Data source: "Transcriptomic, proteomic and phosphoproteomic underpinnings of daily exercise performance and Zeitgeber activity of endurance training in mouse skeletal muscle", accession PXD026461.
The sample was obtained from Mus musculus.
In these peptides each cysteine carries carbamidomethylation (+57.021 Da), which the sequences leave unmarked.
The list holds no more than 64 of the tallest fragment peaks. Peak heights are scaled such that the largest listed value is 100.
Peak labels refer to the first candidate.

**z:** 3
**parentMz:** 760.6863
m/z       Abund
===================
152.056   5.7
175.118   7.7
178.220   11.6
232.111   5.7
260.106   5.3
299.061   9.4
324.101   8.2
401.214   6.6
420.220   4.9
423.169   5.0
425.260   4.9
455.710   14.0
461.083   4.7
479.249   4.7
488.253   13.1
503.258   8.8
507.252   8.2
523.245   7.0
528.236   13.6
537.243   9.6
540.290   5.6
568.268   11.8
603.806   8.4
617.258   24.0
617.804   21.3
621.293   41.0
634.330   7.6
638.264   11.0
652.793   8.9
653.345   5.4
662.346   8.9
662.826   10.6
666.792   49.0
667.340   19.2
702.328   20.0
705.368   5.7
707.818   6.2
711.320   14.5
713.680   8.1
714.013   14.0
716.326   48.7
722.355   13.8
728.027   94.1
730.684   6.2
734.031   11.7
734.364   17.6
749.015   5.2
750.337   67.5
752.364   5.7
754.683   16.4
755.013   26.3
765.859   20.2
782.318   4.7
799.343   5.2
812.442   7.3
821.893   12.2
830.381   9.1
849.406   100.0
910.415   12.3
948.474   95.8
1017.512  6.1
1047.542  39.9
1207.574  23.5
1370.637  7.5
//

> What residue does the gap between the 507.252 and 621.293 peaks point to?
That is a gap of 114.041, so it matches asparagine (N) (residue mass 114.043).

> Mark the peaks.
- 175.118: y1+
- 420.220: y4+
- 507.252: y5+
- 621.293: y6+
- 750.337: y7+
- 849.406: y8+
- 948.474: y9+
- 1047.542: y10+
- 1207.574: y11+
- 1370.637: y12+
- 821.893: y15++
- 638.264: b5+
- 782.318: b7+
- 910.415: b8+
- 455.710: b8++
- 537.243: b9++
- 617.258: b10++
- 666.792: b11++
- 716.326: b12++
- 765.859: b13++
- 830.381: b14++
- 425.260: b4-H3PO4+
- 540.290: b5-H3PO4+
- 812.442: b8-H3PO4+
- 488.253: b9-H3PO4++
- 528.236: b9-H2O++
- 568.268: b10-H3PO4++
- 617.804: b11-H3PO4++
- 667.340: b12-H3PO4++
- 707.818: b12-NH3++
- 728.027: p-H3PO4+++
- 754.683: p-H2O+++
- 755.013: p-NH3+++
- 232.111: int(CV-CO)
- 260.106: int(CV)
- 324.101: int(YC)
- 423.169: int(YCV)

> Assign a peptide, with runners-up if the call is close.
AKRS[+79.9663]DSGKYCVVVENSTGSR
Reliability: secure
Other candidates: -